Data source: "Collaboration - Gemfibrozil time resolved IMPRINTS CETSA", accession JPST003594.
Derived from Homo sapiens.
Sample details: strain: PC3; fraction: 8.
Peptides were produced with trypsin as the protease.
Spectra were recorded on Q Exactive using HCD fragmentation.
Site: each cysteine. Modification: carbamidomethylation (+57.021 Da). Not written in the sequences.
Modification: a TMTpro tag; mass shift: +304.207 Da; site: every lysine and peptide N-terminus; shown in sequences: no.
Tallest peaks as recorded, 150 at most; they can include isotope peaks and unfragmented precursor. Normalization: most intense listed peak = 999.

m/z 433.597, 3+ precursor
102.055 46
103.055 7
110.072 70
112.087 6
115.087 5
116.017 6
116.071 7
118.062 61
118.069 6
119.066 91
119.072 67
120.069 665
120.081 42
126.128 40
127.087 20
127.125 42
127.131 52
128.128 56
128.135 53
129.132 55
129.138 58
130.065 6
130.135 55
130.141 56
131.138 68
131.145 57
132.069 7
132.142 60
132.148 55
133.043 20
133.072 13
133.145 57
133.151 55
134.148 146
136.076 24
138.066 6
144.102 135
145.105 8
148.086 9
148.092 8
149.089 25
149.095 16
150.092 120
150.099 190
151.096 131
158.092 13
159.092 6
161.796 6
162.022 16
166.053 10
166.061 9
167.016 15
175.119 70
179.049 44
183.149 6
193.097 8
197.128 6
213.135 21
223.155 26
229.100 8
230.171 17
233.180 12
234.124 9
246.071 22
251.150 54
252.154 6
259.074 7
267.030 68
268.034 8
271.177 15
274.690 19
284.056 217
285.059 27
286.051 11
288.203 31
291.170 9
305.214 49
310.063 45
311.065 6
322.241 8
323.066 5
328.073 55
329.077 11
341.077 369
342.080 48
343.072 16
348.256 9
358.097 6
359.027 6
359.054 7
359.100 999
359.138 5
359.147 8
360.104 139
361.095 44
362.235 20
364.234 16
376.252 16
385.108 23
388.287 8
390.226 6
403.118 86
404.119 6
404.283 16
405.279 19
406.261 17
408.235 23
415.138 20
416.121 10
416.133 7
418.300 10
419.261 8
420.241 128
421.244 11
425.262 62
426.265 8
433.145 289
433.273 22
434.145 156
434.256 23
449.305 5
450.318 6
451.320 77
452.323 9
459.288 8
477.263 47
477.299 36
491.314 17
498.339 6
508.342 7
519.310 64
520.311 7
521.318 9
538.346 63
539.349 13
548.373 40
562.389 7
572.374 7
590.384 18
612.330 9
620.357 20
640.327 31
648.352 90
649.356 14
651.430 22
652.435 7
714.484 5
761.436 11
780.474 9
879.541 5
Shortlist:
1. DVEILHLR - highly likely, 90%
Mods: only the fixed ones | Formula: C52[13C]7H100N14[15N]2O16 | Theoretical neutral mass: 1297.7679 Da | Cleavages seen: 7 of 7 | Species: Homo sapiens
Peak labels:
mz,ion
175.119,y1
288.203,y2
425.262,y3
213.135,y3 2+
538.346,y4
651.430,y5
780.474,y6
879.541,y7
420.241,b1
519.310,b2
648.352,b3
761.436,b4
158.092,y1-NH3
271.177,y2-NH3
408.235,y3-NH3
521.318,y4-NH3
491.314,a2
620.357,a3
102.055,immonium E
110.072,immonium H
112.087,immonium R-NH3
305.214,whole tag
126.128,tag reporter
127.125,tag reporter
127.131,tag reporter
128.128,tag reporter
128.135,tag reporter
129.132,tag reporter
129.138,tag reporter
130.135,tag reporter
130.141,tag reporter
131.138,tag reporter
131.145,tag reporter
132.142,tag reporter
132.148,tag reporter
133.145,tag reporter
133.151,tag reporter
134.148,tag reporter
421.244,b1 isotope
426.265,y3 isotope
520.311,b2 isotope
539.349,y4 isotope
649.356,b3 isotope
652.435,y5 isotope